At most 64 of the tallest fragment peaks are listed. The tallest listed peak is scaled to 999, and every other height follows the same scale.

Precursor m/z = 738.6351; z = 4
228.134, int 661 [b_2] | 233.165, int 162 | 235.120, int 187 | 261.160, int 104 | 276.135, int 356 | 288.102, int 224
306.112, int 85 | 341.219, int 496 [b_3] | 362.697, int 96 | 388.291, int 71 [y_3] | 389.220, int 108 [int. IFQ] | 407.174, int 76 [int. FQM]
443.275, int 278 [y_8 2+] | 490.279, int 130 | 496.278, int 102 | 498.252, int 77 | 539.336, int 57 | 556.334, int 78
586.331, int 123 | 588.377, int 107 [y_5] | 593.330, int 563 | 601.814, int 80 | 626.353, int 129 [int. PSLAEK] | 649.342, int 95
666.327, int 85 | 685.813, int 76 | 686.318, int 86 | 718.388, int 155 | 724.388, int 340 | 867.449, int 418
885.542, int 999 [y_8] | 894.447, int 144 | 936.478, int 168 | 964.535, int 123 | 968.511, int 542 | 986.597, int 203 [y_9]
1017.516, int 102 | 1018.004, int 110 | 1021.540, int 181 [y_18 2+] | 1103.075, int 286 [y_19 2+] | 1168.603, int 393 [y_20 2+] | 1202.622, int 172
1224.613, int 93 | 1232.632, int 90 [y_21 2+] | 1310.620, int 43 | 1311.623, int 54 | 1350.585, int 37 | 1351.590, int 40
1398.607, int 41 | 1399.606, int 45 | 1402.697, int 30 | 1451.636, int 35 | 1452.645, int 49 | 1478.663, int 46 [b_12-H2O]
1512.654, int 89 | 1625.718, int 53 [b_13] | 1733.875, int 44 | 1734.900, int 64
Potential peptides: {"NLIFQMYDEGEREINITPSLAEKIK": 0.90}
Precursor error: +0.1 ppm
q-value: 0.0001
Protein: Structural maintenance of chromosomes flexible hinge domain-containing protein 1 (Smchd1, Q6P5D8)
Probably co-isolated: MSSLPPLGLDPATAAAYYHPSYLAPHPFPHPAFR, charge 5, m/z 738.77; its peaks: b_3 306.112, y_4 490.279, y_6 724.388, y_8 968.511, y_10 1202.622

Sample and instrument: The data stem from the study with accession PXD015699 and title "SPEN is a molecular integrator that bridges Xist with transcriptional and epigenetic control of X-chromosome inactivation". The sample was taken from Mus musculus. The sample: material: nuclear extract; extract: GFP-trap immunoprecipitate. The digesting enzyme was trypsin. Tandem mass spectra were obtained on Q Exactive HF-X by means of HCD fragmentation.